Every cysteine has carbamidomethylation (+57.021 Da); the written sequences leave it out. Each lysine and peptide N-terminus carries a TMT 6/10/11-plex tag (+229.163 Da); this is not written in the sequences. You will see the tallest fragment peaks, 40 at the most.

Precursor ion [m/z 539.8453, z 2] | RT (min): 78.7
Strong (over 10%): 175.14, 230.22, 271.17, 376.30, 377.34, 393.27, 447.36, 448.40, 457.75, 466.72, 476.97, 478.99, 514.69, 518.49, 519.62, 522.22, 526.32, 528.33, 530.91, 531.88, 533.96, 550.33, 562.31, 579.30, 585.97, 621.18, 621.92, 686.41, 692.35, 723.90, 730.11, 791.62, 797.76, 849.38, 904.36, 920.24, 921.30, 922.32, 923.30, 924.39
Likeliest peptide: YSVIVIR - low, 50%; alternatively YSVLVIR - low, 50%
The sequence fits with Ile and with Leu.
Neutral mass: 1077.676 Da
Labelled peaks (first sequence): 175.14 y1, 271.17 y2-NH3, 393.27 b1, 530.91 precursor-H2O++, 562.31 b3-NH3, 579.30 b3, 686.41 y6, 692.35 b4

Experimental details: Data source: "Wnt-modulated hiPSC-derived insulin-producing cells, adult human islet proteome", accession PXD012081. Origin (species): Homo sapiens. Sample details: run type: fraction series; material: hiPSC-derived pancreatic endocrine cells and adult pancreatic islets (mixed in TMT pool); extract: basic pH reversed-phase peptide fraction. The digesting enzyme was trypsin. The measurements used Orbitrap Fusion as the mass spectrometer and CID for fragmentation. Fragment masses are of low resolution, good to about 0.5 m/z.